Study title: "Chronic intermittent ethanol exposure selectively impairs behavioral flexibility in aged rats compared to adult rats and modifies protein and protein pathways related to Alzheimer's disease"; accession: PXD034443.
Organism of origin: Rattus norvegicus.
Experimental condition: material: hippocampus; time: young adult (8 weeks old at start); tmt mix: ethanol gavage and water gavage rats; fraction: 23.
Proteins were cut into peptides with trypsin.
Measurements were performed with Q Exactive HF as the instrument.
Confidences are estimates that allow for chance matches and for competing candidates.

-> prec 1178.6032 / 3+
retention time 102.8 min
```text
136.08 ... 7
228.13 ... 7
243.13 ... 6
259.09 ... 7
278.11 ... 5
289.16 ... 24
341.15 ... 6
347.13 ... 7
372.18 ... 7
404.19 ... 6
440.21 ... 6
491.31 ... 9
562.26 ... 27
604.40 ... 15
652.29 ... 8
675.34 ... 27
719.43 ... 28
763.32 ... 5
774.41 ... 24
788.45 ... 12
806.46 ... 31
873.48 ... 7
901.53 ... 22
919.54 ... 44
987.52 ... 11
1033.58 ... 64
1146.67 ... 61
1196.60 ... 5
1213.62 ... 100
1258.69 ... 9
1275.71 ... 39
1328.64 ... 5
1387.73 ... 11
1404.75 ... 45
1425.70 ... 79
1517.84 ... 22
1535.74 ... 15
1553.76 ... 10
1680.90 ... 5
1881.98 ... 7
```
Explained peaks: 289.16 (y3), 404.19 (y4), 562.26 (y6), 675.34 (y7), 774.41 (y8), 873.48 (y9), 987.52 (y10), 1213.62 (y12), 1328.64 (y13), 1425.70 (y14), 1553.76 (y15), 491.31 (b2), 604.40 (b3), 719.43 (b4), 806.46 (b5), 919.54 (b6), 1033.58 (b7), 1146.67 (b8), 1275.71 (b9), 1404.75 (b10), 1517.84 (b11), 1680.90 (b12), 1881.98 (b14), 1196.60 (y12-NH3), 1535.74 (y15-H2O), 788.45 (b5-H2O), 901.53 (b6-H2O), 1258.69 (b9-NH3), 1387.73 (b10-NH3), 228.13 (LN internal), 243.13 (LE internal), 259.09 (EE internal), 278.11 (YN internal), 341.15 (QPD internal), 372.18 (LEE internal), 440.21 (VQPD internal), 652.29 (PDPENV internal), 136.08 (Imm-Y)
Matches:
1. [+304.2071]-SVLDSLNLEEIYNSVQPDPENVVLGTDGGR | 0.99
Elemental formula: C146[13C]7H246N38[15N]2O55
Calculated monoisotopic mass: 3532.7858 Da
Precursor error: +0.6 ppm
Bonds covered: 23 of 29
Source protein: SEC23-interacting protein (Sec23ip, A6IA18)
Protein positions: 286-315
Cleavage: one end was not made by the enzyme